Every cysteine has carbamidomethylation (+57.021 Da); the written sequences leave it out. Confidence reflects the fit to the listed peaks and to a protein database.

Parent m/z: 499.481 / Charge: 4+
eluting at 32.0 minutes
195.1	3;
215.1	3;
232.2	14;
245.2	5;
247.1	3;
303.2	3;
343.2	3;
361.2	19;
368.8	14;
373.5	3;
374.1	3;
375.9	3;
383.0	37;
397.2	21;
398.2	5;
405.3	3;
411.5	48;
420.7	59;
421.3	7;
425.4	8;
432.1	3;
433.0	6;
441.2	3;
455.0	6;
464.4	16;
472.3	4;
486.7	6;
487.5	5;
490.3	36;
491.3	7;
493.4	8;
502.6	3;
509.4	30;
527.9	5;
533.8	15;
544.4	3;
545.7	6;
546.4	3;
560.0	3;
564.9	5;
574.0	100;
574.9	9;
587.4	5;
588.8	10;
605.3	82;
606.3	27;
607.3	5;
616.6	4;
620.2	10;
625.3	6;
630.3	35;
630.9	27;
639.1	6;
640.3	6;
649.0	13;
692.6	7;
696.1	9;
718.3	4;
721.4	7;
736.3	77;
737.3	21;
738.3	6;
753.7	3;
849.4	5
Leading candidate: HGSDIDRVHEIMDEEGR
How sure: 0.99
Modifications: none
Elemental formula: C80H127N27O31S
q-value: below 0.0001
Precursor neutral mass: 1993.895 Da
Residues whose order the peaks leave open: S3-D4, I5-D6, R7-H9, G16-R17
Fragment matches:
195.1	3 (b2);
215.1	3 (?);
232.2	14 (y2);
245.2	5 (?);
247.1	3 (?);
303.2	3 (?);
343.2	3 (y3-H2O);
361.2	19 (y3);
368.8	14 (y6^2+);
373.5	3 (?);
374.1	3 (?);
375.9	3 (?);
383.0	37 (b10^3+);
397.2	21 (b4);
398.2	5 (b4 13C);
405.3	3 (?);
411.5	48 (?);
420.7	59 (b11^3+);
421.3	7 (?);
425.4	8 (?);
432.1	3 (?);
433.0	6 (?);
441.2	3 (?);
455.0	6 (?);
464.4	16 (b12^3+);
472.3	4 (y4-H2O);
486.7	6 (?);
487.5	5 (?);
490.3	36 (y4);
491.3	7 (y4 13C);
493.4	8 (?);
502.6	3 (?);
509.4	30 (b9^2+);
527.9	5 (?);
533.8	15 (y13^3+);
544.4	3 (?);
545.7	6 (?);
546.4	3 (?);
560.0	3 (?);
564.9	5 (?);
574.0	100 (b10^2+);
574.9	9 (?);
587.4	5 (?);
588.8	10 (b15^3+);
605.3	82 (y5);
606.3	27 (y5 13C);
607.3	5 (?);
616.6	4 (?);
620.2	10 (y16^3+);
625.3	6 (b6);
630.3	35 (b11^2+);
630.9	27 (?);
639.1	6 (?);
640.3	6 (?);
649.0	13 (?);
692.6	7 (?);
696.1	9 (b12^2+);
718.3	4 (y6-H2O);
721.4	7 (?);
736.3	77 (y6);
737.3	21 (y6 13C);
738.3	6 (?);
753.7	3 (?);
849.4	5 (y7)

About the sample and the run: Sample: Cutibacterium granulosum DSM 20700. The enzyme used for digestion was trypsin. Note that the data were acquired on Orbitrap Fusion Lumos with CID fragmentation. Expect fragment mass errors of up to 0.5 m/z.